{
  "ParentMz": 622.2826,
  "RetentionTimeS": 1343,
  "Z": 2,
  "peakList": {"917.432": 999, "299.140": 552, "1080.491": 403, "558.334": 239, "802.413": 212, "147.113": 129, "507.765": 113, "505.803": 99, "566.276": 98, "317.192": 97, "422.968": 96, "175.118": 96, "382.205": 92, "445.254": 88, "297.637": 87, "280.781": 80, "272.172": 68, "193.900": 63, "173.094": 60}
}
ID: YYDEDLQAAR
Estimated confidence: near certain
Share of listed intensity explained: 67%
Backbone bonds with an ion: 6 of 9
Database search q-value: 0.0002
Order taken from the database: D3-D5
Peak labels:
175.12 → y1
299.14 → a2
317.19 → y3
445.25 → y4
558.33 → y5
917.43 → y8
1080.49 → y9

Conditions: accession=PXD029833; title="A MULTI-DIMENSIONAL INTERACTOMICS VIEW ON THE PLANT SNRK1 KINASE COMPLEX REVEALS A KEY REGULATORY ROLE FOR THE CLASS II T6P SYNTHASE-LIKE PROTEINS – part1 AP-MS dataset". The sample material stems from Arabidopsis thaliana. Digest: trypsin.